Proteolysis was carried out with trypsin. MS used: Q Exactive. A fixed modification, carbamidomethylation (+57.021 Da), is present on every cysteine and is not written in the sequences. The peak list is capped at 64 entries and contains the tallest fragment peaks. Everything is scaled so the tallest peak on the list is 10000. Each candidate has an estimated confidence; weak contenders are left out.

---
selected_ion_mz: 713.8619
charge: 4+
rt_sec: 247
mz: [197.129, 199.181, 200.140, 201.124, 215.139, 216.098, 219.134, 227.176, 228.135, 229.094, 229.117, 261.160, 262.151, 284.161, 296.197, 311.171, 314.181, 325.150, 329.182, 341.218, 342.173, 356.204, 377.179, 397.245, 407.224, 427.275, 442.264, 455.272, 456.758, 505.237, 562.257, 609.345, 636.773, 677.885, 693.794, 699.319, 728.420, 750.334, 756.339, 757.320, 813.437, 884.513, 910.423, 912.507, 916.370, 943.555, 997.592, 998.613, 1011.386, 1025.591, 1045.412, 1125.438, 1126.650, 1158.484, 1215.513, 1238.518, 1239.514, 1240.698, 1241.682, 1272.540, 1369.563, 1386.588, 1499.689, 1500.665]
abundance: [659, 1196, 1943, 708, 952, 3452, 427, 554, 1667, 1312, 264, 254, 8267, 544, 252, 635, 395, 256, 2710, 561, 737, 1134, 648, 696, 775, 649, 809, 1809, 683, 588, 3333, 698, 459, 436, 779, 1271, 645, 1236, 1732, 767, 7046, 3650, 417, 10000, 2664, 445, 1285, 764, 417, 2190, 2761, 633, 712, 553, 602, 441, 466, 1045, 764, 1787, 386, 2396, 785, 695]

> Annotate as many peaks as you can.
912.51 = b10, 262.15 = y2, 813.44 = b9, 884.51 = a10, 216.10 = int. TN, 562.26 = y5, 1045.41 = y9, 329.18 = int. ITN, 916.37 = y8, 1386.59 = y13, 1025.59 = b11, 200.14 = int. NI-CO, 455.27 = b5, 1272.54 = y12, 756.34 = y7, 228.14 = int. NI, 229.09 = int. NGG, 997.59 = a11, 699.32 = y6, 750.33 = y14++, 199.18 = int. II-CO, 356.20 = b4, 1240.70 = b13, 215.14 = int. IT, 442.26 = int. ITNI, 1499.69 = y14, 693.79 = y13++, 407.22 = b9++, 1126.65 = b12, 609.35 = b7, 456.76 = b10++, 197.13 = int. VP, 427.28 = a5, 377.18 = y3, 311.17 = int. ITN-H2O, 1215.51 = y11, 505.24 = y4, 341.22 = int. NII, 227.18 = int. II, 1158.48 = y10, 636.77 = y12++, 219.13 = b5-H2O++, 1369.56 = y13-NH3

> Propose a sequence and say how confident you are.
AAGRVPGFGVITNIINGGIECGHGQDSR, 0.99